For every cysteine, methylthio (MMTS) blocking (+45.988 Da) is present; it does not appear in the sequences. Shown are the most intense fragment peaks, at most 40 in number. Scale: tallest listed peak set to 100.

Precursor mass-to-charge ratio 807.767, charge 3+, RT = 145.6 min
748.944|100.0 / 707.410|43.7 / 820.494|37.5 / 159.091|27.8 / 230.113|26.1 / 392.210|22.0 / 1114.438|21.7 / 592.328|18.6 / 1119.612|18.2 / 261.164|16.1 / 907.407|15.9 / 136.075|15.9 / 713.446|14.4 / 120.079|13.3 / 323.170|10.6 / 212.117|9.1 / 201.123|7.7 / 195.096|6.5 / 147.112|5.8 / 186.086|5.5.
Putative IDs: {"TQTQMFSTPPQQLILGIIYNK": "probable"}
Calculated mass: 2420.2774 Da; Observed mass: 2420.279 Da; Order not fixed by the main ion series: T1-Q2, T3-T8, P9-I14, G16-N20
Labelled peaks: Imm-F (120.079) | Imm-Y (136.075) | y(1) (147.112) | b(2) (230.113) | internal-PPQ (323.170) | y(6) (707.410) | y(13)^2 (748.944) | y(7) (820.494) | b(8)-H2O (907.407)

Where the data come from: Source species: Paramecium triaurelia. Experimental condition: strain: 51; material: whole cells; time: about 1.5 h before onset of autogamy; extract: anti-FLAG immunoprecipitation. Digested with trypsin. The mass spectrometer used for acquisition was LTQ Orbitrap Elite.